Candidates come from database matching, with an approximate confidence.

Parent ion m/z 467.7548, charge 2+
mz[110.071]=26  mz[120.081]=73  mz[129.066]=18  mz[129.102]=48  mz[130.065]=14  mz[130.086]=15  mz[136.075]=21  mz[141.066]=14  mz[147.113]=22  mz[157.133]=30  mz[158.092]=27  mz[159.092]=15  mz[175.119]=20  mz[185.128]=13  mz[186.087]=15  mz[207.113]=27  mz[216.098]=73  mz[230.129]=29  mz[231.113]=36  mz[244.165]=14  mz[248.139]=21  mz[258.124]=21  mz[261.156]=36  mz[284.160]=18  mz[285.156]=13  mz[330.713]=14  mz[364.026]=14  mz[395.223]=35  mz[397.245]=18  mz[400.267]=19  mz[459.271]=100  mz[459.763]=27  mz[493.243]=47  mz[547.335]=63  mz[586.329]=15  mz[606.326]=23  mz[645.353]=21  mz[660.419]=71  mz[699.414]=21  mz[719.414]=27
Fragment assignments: y1 (147.113); y2 (261.156); y4 (493.243); y5 (606.326); y6 (719.414); b2 (216.098); y1-18 (129.102); y1-17 (130.086)
Putative peptide: TNLLTMNK
Confidence: 0.99
Modifications: none | Formula: C39H71N11O13S | Error: -0.3 ppm | Intensity explained: 25% | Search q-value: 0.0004 | Source protein: GPI-anchored wall transfer protein 1 (A0A0F7SL17) | Species: Phaffia rhodozyma | Residues whose order the peaks leave open: T1-N2, T5-M6

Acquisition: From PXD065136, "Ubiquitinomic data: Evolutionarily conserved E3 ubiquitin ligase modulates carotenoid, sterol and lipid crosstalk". This sample is of Phaffia rhodozyma origin. Experimental condition: strain: CBS 6938; genotype: wild type; material: cells; time: 12 h culture; extract: K-ε-GG ubiquitin remnant peptide enrichment. The enzyme used for digestion was trypsin. Instrument = Q Exactive HF-X; fragmentation = HCD.